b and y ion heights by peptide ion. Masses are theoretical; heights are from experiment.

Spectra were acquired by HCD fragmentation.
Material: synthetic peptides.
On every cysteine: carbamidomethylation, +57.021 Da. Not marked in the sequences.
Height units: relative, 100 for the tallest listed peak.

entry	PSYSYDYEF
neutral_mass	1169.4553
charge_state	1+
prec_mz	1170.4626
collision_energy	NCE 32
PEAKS
185.09 (60) [b2]
348.16 (50) [b3]
435.19 (75) [b4]
713.28 (100) [b6]
876.34 (15) [b7]
1005.38 (15) [b8]

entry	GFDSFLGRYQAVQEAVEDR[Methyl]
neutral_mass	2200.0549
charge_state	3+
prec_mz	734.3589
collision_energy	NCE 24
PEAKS
189.13 (4) [y1]
205.10 (17) [b2]
304.16 (4) [y2]
320.12 (16) [b3]
407.16 (10) [b4]
430.71 (19) [y7^2+]
433.20 (25) [y3]
480.24 (10) [y8^2+]
515.76 (2) [y9^2+]
522.25 (2) [b9^2+]
532.27 (38) [y4]
554.22 (7) [b5]
579.79 (3) [y10^2+]
586.28 (12) [b10^2+]
603.31 (59) [y5]
621.80 (68) [b11^2+]
661.32 (2) [y11^2+]
667.31 (13) [b6]
671.33 (29) [b12^2+]
732.35 (71) [y6]
735.36 (24) [b13^2+]
739.37 (8) [y12^2+]
767.88 (100) [y13^2+]
799.88 (30) [b14^2+]
824.43 (78) [y14^2+]
835.40 (17) [b15^2+]
860.41 (81) [y7]
880.43 (9) [b8]
897.96 (37) [y15^2+]
941.48 (39) [y16^2+]
959.48 (18) [y8]
998.99 (61) [y17^2+]
1030.52 (12) [y9]
1043.49 (7) [b9]
1171.55 (13) [b10]
1242.59 (28) [b11]
1341.66 (26) [b12]

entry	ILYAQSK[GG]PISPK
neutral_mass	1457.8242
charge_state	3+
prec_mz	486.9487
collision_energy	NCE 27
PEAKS
147.11 (21) [y1]
227.18 (35) [b2]
244.17 (23) [y2]
271.17 (14) [y5^2+]
331.20 (27) [y3]
390.24 (4) [b3]
392.24 (4) [y6^2+]
435.76 (6) [y7^2+]
499.79 (17) [y8^2+]
535.30 (22) [y9^2+]
541.33 (100) [y5]
589.33 (5) [b5]
616.84 (78) [y10^2+]
673.38 (42) [y11^2+]
783.47 (12) [y6]
870.50 (41) [y7]
998.56 (14) [y8]

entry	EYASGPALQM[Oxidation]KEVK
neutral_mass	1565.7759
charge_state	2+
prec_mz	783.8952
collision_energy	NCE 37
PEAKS
147.11 (48) [y1]
246.18 (52) [y2]
293.11 (100) [b2]
364.15 (20) [b3]
375.22 (17) [y3]
446.25 (3) [y7^2+]
503.32 (30) [y4]
508.20 (5) [b5]
530.30 (38) [y9^2+]
558.81 (22) [y10^2+]
602.32 (19) [y11^2+]
637.84 (10) [y12^2+]
650.35 (29) [y5]
719.37 (7) [y13^2+]
778.41 (34) [y6]
891.50 (33) [y7]
962.53 (16) [y8]
1059.59 (40) [y9]
1116.61 (27) [y10]
1203.64 (26) [y11]
1274.68 (12) [y12]

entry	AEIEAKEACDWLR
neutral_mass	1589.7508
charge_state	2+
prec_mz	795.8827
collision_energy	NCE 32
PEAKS
175.12 (18) [y1]
201.09 (54) [b2]
288.20 (5) [y2]
314.17 (36) [b3]
443.21 (24) [b4]
474.28 (41) [y3]
514.25 (11) [b5]
539.26 (18) [y8^2+]
574.78 (27) [y9^2+]
589.31 (7) [y4]
639.30 (18) [y10^2+]
642.35 (4) [b6]
695.84 (42) [y11^2+]
749.34 (20) [y5]
760.36 (8) [y12^2+]
771.39 (13) [b7]
820.38 (59) [y6]
842.43 (4) [b8]
949.42 (100) [y7]
1077.51 (60) [y8]
1117.48 (8) [b10]
1148.55 (60) [y9]
1277.59 (35) [y10]
1390.68 (8) [y11]

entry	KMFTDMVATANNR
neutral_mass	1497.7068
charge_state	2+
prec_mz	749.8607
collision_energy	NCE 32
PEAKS
175.12 (23) [y1]
260.14 (17) [b2]
407.21 (19) [b3]
474.24 (11) [y4]
575.29 (25) [y5]
623.29 (15) [b5]
646.33 (60) [y6]
745.40 (43) [y7]
853.39 (6) [b7]
876.44 (64) [y8]
924.43 (6) [b8]
991.46 (55) [y9]
1092.51 (72) [y10]
1239.58 (100) [y11]
1370.62 (38) [y12]

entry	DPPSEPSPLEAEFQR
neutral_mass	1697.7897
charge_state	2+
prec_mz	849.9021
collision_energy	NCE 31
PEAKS
175.12 (4) [y1]
213.09 (20) [b2]
303.18 (1) [y2]
310.14 (10) [b3]
397.17 (6) [b4]
450.25 (4) [y3]
495.26 (6) [y8^2+]
526.21 (12) [b5]
579.29 (2) [y4]
587.30 (4) [y10^2+]
650.33 (8) [y5]
710.30 (1) [b7]
743.86 (5) [y13^2+]
779.37 (5) [y6]
792.39 (20) [y14^2+]
892.45 (2) [y7]
989.51 (17) [y8]
1076.54 (7) [y9]
1173.59 (100) [y10]
1302.63 (8) [y11]
1389.66 (11) [y12]
1486.72 (28) [y13]

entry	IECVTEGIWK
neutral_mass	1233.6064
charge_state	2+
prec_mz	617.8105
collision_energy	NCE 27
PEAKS
147.11 (6) [y1]
243.13 (60) [b2]
333.19 (22) [y2]
403.16 (28) [b3]
446.28 (2) [y3]
496.75 (29) [y8^2+]
502.23 (3) [b4]
503.30 (18) [y4]
561.27 (6) [y9^2+]
632.34 (13) [y5]
733.39 (66) [y6]
789.34 (3) [b7]
832.46 (39) [y7]
902.43 (1) [b8]
992.49 (100) [y8]
1121.53 (23) [y9]

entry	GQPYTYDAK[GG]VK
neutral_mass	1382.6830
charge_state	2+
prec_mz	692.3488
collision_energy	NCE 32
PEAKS
147.11 (7) [y1]
186.09 (37) [b2]
246.18 (5) [y2]
283.14 (3) [b3]
446.20 (1) [b4]
488.32 (12) [y3]
547.25 (2) [b5]
551.28 (3) [y8^2+]
559.36 (29) [y4]
599.81 (52) [y9^2+]
674.38 (26) [y5]
710.31 (1) [b6]
837.45 (41) [y6]
938.49 (100) [y7]
1101.56 (39) [y8]
1198.61 (68) [y9]

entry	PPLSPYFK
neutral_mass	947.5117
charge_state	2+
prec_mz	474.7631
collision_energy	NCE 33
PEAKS
147.11 (37) [y1]
195.11 (4) [b2]
294.18 (34) [y2]
308.20 (10) [b3]
395.23 (31) [b4]
426.24 (69) [y7^2+]
457.24 (8) [y3]
492.28 (5) [b5]
554.30 (61) [y4]
641.33 (63) [y5]
655.34 (35) [b6]
754.41 (36) [y6]
802.41 (7) [b7]
851.47 (100) [y7]

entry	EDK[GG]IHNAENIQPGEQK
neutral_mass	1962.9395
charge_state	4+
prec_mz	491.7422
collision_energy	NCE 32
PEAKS
147.11 (7) [y1]
245.08 (2) [b2]
275.17 (8) [y2]
279.65 (11) [y5^2+]
369.18 (1) [b5^2+]
404.21 (3) [y3]
426.20 (2) [b6^2+]
461.24 (13) [y4]
461.72 (3) [b7^2+]
487.21 (3) [b3]
526.24 (7) [b8^2+]
558.29 (100) [y5]
583.27 (25) [b9^2+]
612.31 (3) [y15^3+]
639.81 (3) [b10^2+]
686.35 (2) [y6]
737.36 (2) [b5]
922.44 (3) [b7]
1051.48 (4) [b8]
1165.52 (6) [b9]

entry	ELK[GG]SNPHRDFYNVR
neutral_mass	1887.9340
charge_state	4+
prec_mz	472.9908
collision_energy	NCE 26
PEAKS
175.12 (5) [y1]
243.13 (3) [b2]
274.19 (4) [y2]
388.23 (17) [y3]
401.87 (80) [y9^3+]
468.90 (32) [y11^3+]
485.25 (19) [y7^2+]
501.24 (3) [b11^3+]
549.61 (46) [y12^3+]
551.29 (7) [y4]
553.78 (28) [y8^2+]
572.28 (3) [b13^3+]
587.30 (22) [y13^3+]
602.30 (100) [y9^2+]
659.33 (10) [y10^2+]
686.35 (1) [b5]
698.36 (6) [y5]
702.84 (19) [y11^2+]
751.36 (2) [b11^2+]
813.39 (2) [y6]